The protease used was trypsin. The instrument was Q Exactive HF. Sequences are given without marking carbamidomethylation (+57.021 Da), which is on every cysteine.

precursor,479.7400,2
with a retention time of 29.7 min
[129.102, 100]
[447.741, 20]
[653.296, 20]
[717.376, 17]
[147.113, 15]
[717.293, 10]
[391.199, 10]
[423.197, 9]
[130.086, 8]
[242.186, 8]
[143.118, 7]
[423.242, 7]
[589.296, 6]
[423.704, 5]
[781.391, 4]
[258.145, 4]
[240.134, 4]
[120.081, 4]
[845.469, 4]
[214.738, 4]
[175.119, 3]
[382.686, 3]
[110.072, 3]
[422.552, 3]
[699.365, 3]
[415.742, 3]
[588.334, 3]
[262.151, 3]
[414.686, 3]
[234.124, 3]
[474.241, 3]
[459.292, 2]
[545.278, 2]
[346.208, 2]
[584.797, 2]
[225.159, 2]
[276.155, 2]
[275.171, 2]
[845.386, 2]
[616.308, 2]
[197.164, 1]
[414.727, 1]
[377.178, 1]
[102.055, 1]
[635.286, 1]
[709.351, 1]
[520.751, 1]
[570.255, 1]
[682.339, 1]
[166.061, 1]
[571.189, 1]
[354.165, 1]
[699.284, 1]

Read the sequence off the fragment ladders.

The precursor m/z of 479.7400 at charge 2+ translates to a neutral mass of 957.465 Da.

y series, C-terminal end first, starting from the mass of water plus a proton (19.018):
y1 147.113: +128.095 = K
y2 276.155: +129.042 = E
y4 570.255: +294.100 = possibly F + M(+15.99), or M + Y
y5 717.293: +147.038 = M(+15.99)
y6 845.386: +128.093 = K
From the last y ion to the intact peptide (MH+): 113.09 = L/I

What the steps support is LKM[+15.9949][gap 294.100]EK; they leave the rest open. L = Leu or Ile.

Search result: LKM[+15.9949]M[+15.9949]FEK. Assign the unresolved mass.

- M[+15.9949]F: calculated 294.104, observed 294.100
The peptide's calculated mass is 957.466 Da.

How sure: 99%
Labelled peaks: 102.055 immonium E, 120.081 immonium F, 129.102 y1-H2O, 130.086 y1-NH3, 147.113 y1, 225.159 b2-NH3, 242.186 b2, 258.145 y2-H2O, 276.155 y2, 391.199 y6-CH4SO++, 414.686 y6-NH3++, 423.197 y6++, 447.741 precursor-CH4SO++, 570.255 y4, 571.189 internal M[+15.9949]M[+15.9949]FE, 653.296 y5-CH4SO, 699.284 y5-H2O, 717.293 y5, 781.391 y6-CH4SO, 845.386 y6